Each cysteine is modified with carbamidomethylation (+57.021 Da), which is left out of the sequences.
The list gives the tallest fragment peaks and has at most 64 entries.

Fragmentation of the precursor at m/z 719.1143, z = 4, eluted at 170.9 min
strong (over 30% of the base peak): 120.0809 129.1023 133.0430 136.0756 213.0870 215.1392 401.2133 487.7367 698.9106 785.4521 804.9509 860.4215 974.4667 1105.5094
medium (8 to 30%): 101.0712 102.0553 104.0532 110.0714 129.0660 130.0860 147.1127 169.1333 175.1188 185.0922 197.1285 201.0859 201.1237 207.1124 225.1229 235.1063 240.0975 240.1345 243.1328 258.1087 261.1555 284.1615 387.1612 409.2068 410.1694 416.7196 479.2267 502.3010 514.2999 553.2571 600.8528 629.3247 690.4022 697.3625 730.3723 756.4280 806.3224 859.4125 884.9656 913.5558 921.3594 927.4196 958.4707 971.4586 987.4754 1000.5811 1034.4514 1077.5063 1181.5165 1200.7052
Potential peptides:
* SPLRDQYNMCPDPVSLSKPSVLQNK (prob. 99%)
PTMs: only the fixed ones
Formula: C123H201N35O40S2
Calculated monoisotopic mass: 2872.4211 Da
Explained intensity: 64%
Bonds covered: 15 of 24
Source protein: Sperm-associated microtubule inner protein 4 (SPMIP4, Q8N865)
Location: 469-493
Organism: Homo sapiens
Measured neutral mass: 2872.428 Da
Residues whose order the peaks leave open: S1-P2, L3-Q6, P13-V14, S15-L16, P19-V21, L22-Q23
Assignments: immonium Q at 101.0712, immonium M at 104.0532, y1-H2O+ at 129.1023, y1-NH3+ at 130.0860, immonium C(cam) at 133.0430, immonium Y at 136.0756, y1+ at 147.1127, int. PV-CO at 169.1333, b2+ at 185.0922, int. PV at 197.1285, int. SL at 201.1237, int. PD at 213.0870, y2+ at 261.1555, int. PVS at 284.1615, int. PDPV at 409.2068, b8-NH3++ at 479.2267, b8++ at 487.7367, y4+ at 502.3010, b9++ at 553.2571, y11++ at 600.8528, y13-NH3++ at 690.4022, b6+ at 697.3625, y13++ at 698.9106, y14++ at 756.4280, y7+ at 785.4521, y15++ at 804.9509, b7+ at 860.4215, y16++ at 884.9656, y8+ at 913.5558, b8+ at 974.4667, y9+ at 1000.5811, b9+ at 1105.5094, y11+ at 1200.7052

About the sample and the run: The analysed material came from Homo sapiens. Conditions of this sample: material: ejaculated spermatozoa. The digest was prepared with trypsin. The experiment used HCD for fragmentation.